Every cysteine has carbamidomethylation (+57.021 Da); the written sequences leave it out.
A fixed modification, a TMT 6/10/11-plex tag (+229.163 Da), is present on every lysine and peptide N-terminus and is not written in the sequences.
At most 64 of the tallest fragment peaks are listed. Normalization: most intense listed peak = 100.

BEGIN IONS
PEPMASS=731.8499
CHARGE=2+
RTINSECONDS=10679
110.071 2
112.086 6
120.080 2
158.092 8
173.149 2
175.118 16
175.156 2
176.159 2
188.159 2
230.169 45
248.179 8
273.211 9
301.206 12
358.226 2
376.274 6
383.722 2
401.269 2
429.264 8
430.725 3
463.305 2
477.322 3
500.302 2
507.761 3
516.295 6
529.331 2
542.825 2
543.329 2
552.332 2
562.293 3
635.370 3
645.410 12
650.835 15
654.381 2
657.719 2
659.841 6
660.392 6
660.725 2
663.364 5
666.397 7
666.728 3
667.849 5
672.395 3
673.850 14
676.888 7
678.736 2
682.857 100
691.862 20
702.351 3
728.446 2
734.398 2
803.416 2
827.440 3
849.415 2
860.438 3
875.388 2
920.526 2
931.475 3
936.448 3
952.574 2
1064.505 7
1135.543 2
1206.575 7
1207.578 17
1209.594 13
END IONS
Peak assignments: 175.118 = y1; 562.293 = y6; 301.206 = b1; 429.264 = b2; 516.295 = b3; 663.364 = b4; 734.398 = b5; 158.092 = y1-NH3; 702.351 = y8-H3PO4; 849.415 = y9-H3PO4; 936.448 = y10-H3PO4; 1064.505 = y11-H3PO4; 803.416 = b6-H3PO4; 860.438 = b7-H3PO4; 931.475 = b8-H3PO4; 273.211 = a1; 401.269 = a2; 635.370 = a4; 682.857 = precursor-H3PO4++; 112.086 = Imm-R-NH3; 120.080 = Imm-F; 230.169 = whole tag
Candidate peptides:
1) AQSFAS[Phospho]GATASR (prob. 99%)
PTMs: phosphorylation on S6
Calculated mass: 1461.6816 Da
Intensity explained: 55%
Cleavages seen: 7 of 11
Source protein: Uncharacterized protein (CHLRE_01g034500v5, A0A2K3E742)
Location: 3810-3821
Species: Chlamydomonas reinhardtii
Observed mass: 1461.685 Da

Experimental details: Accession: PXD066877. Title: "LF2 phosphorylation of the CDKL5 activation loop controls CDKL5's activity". Organism: Chlamydomonas reinhardtii. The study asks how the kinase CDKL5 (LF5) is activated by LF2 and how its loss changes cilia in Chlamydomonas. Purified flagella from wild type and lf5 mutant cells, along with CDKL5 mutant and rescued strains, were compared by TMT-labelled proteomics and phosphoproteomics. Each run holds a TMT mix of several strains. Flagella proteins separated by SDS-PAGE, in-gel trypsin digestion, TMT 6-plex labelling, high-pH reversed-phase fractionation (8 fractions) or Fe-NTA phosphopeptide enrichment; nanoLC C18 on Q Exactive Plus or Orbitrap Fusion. Conditions of this sample: method: TMT 6-plex, Q Exactive Plus. The peptides come from proteins digested with trypsin. Tandem mass spectra were obtained by HCD.